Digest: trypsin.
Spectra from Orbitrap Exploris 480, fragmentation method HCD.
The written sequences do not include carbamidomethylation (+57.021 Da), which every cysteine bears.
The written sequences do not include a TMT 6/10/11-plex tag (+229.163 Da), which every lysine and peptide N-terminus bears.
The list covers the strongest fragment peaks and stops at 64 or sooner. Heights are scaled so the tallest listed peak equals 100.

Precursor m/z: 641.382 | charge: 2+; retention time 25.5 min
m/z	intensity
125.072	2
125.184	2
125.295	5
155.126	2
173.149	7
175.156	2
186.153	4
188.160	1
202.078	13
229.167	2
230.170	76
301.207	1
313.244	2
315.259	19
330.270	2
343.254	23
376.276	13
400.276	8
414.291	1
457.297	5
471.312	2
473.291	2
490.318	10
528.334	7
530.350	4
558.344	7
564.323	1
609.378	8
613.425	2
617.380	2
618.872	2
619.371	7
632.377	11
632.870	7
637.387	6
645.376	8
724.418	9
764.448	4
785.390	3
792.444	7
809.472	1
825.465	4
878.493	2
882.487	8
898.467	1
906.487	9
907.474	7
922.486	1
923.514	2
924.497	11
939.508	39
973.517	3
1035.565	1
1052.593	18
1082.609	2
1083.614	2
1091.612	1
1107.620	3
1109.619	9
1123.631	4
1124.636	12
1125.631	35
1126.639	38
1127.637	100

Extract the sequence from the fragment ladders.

The precursor's neutral mass is 1280.749 Da, given m/z 641.382 and charge 2+.

Reading from the C-terminal end, the y series starts at water plus a proton (19.018):
y1 376.276: +357.258 = K(+229.16)
y2 490.318: +114.042 = N
y3 637.387: +147.069 = F
y4 724.418: +87.031 = S
y5 825.465: +101.047 = T
y6 882.487: +57.022 = G
y7 939.508: +57.021 = G
Step from the last y ion to MH+: 342.25 = L/I with the terminal +229.16

b ions read from the N-terminal end; the starting point is a proton (1.007):
b1 343.254: +342.247 = L/I with the terminal +229.16
b2 400.276: +57.022 = G
b3 457.297: +57.021 = G
b4 558.344: +101.047 = T
b5 645.376: +87.032 = S
b6 792.444: +147.068 = F
b7 906.487: +114.043 = N
From the last b ion to the whole peptide (MH+, less water): 357.26 = K(+229.16)

The match is the peptide LGGTSFNK. Its calculated mass is 1280.749 Da. Note that the steps do not separate L from I.

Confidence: 0.99
Marked peaks: [(230.170, "whole tag"), (939.508, "y7"), (343.254, "b1"), (315.259, "a1"), (376.276, "y1"), (632.377, "prec-H2O++"), (490.318, "y2"), (906.487, "b7"), (724.418, "y4"), (400.276, "b2"), (645.376, "b5"), (882.487, "y6"), (558.344, "b4"), (632.870, "prec-NH3++"), (792.444, "b6"), (637.387, "y3"), (457.297, "b3"), (825.465, "y5"), (764.448, "a6"), (530.350, "a4"), (617.380, "a5"), (473.291, "y2-NH3"), (878.493, "a7"), (922.486, "y7-NH3")]